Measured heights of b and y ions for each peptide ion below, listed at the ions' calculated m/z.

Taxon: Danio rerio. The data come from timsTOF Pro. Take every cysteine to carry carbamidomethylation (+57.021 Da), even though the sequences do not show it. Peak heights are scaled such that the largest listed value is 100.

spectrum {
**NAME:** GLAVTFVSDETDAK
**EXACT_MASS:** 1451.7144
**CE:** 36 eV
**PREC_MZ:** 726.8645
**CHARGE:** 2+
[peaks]
242.15: 28 = b3
333.18: 9 = y3
341.22: 12 = b4
434.22: 19 = y4
442.27: 11 = b5
563.27: 14 = y5
589.33: 38 = b6
678.29: 14 = y6
688.40: 13 = b7
765.33: 100 = y7
775.43: 12 = b8
864.39: 36 = y8
1011.46: 18 = y9
1112.51: 29 = y10
1211.58: 3 = y11
1282.62: 9 = y12
}

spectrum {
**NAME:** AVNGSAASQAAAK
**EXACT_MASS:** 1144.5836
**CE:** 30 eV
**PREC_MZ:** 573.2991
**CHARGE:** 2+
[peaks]
289.19: 49 = y3
488.28: 44 = y5
575.31: 98 = y6
646.35: 27 = y7
717.39: 100 = y8
861.44: 51 = y10
975.49: 54 = y11
}

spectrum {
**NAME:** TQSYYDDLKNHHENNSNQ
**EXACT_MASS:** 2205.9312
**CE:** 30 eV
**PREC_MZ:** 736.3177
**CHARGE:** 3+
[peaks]
230.11: 25 = b2
261.12: 19 = y2
317.15: 22 = b3
348.15: 38 = y3
462.19: 37 = y4
576.24: 45 = y5
614.78: 38 = b10^2
643.27: 25 = b5
667.81: 42 = y11^2
705.28: 27 = y6
725.33: 45 = y12^2
751.84: 33 = b12^2
782.84: 54 = y13^2
816.36: 8 = b13^2
842.34: 17 = y7
864.37: 37 = y14^2
873.33: 27 = b7
873.38: 19 = b14^2
930.40: 13 = b15^2
945.90: 67 = y15^2
973.92: 28 = b16^2
989.42: 100 = y16^2
1030.94: 18 = b17^2
1093.44: 15 = y9
}

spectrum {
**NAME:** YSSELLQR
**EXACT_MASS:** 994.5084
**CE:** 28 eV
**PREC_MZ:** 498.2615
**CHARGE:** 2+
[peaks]
251.10: 33 = b2
303.18: 82 = y2
338.13: 25 = b3
416.26: 88 = y3
467.18: 52 = b4
529.35: 51 = y4
580.26: 57 = b5
658.39: 65 = y5
745.42: 100 = y6
832.45: 91 = y7
}

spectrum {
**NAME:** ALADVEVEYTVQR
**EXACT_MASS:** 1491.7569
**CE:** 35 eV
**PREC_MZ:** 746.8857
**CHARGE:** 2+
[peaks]
256.17: 23 = b3
303.18: 20 = y2
371.19: 43 = b4
402.25: 11 = y3
470.26: 53 = b5
503.29: 34 = y4
599.30: 29 = b6
666.36: 34 = y5
698.37: 22 = b7
795.40: 100 = y6
827.41: 12 = b8
894.47: 59 = y7
990.48: 6 = b9
1023.51: 57 = y8
1122.58: 13 = y9
1237.61: 19 = y10
1308.64: 10 = y11
}

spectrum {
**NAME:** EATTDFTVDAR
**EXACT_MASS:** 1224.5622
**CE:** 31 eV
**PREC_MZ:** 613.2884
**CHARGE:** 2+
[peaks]
201.09: 22 = b2
246.16: 64 = y2
302.13: 25 = b3
361.18: 38 = y3
403.18: 27 = b4
460.25: 100 = y4
518.21: 39 = b5
561.30: 90 = y5
708.37: 74 = y6
823.39: 74 = y7
924.44: 8 = y8
1025.49: 46 = y9
1096.53: 34 = y10
}

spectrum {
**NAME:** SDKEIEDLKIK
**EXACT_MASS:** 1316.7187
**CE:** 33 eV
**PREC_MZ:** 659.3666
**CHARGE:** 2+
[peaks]
260.20: 89 = y2
331.16: 35 = b3
388.29: 32 = y3
460.20: 100 = b4
501.38: 24 = y4
573.29: 51 = b5
616.40: 17 = y5
702.33: 39 = b6
745.45: 47 = y6
817.36: 97 = b7
858.53: 50 = y7
930.44: 28 = b8
987.57: 100 = y8
1058.54: 8 = b9
1115.67: 6 = y9
1171.62: 6 = b10
}

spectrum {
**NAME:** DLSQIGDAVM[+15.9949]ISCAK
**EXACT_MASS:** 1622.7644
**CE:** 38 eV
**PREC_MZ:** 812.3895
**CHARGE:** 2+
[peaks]
218.15: 50 = y2
229.12: 100 = b2
316.15: 20 = b3
378.18: 50 = y3
444.21: 68 = b4
465.21: 42 = y4
557.29: 95 = b5
578.30: 67 = y5
614.31: 33 = b6
725.33: 52 = y6
729.34: 48 = b7
800.38: 40 = b8
824.40: 37 = y7
895.44: 45 = y8
899.45: 42 = b9
1010.46: 37 = y9
1067.49: 50 = y10
}

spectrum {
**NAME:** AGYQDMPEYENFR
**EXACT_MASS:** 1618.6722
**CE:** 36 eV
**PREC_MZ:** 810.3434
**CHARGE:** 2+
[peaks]
292.13: 78 = b3
322.19: 100 = y2
420.19: 81 = b4
436.23: 38 = y3
535.21: 53 = b5
565.27: 80 = y4
666.26: 36 = b6
728.34: 59 = y5
763.31: 37 = b7
857.38: 22 = y6
892.35: 29 = b8
954.43: 27 = y7
1085.47: 11 = y8
1200.50: 22 = y9
1445.57: 36 = b12
}

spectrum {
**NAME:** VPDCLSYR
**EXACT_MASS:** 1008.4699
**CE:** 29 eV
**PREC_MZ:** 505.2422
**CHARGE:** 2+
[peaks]
312.16: 8 = b3
338.18: 21 = y2
425.21: 39 = y3
472.19: 19 = b4
538.30: 71 = y4
585.27: 13 = b5
698.33: 80 = y5
813.36: 100 = y6
835.37: 13 = b7
910.41: 21 = y7
}

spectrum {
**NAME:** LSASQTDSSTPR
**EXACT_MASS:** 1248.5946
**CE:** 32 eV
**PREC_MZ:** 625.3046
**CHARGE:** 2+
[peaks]
201.12: 24 = b2
272.17: 100 = y2
359.19: 16 = b4
373.22: 48 = y3
460.25: 10 = y4
487.25: 12 = b5
547.28: 42 = y5
662.31: 20 = y6
703.33: 10 = b7
763.36: 35 = y7
790.36: 28 = b8
891.42: 52 = y8
978.44: 26 = b10
978.45: 57 = y9
1049.49: 26 = y10
1136.52: 27 = y11
}

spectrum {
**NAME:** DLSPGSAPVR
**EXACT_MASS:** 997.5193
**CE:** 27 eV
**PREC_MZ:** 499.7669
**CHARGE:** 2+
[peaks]
229.12: 13 = b2
316.15: 32 = b3
371.24: 31 = y3
413.20: 17 = b4
442.28: 20 = y4
529.31: 27 = y5
557.26: 10 = b6
586.33: 49 = y6
628.29: 15 = b7
683.38: 100 = y7
770.42: 26 = y8
}

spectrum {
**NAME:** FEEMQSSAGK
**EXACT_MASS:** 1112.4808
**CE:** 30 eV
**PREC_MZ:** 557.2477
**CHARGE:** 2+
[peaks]
204.13: 32 = y2
275.17: 24 = y3
277.12: 45 = b2
362.20: 27 = y4
406.16: 61 = b3
449.24: 73 = y5
537.20: 20 = b4
577.29: 71 = y6
708.33: 95 = y7
837.38: 100 = y8
966.42: 36 = y9
}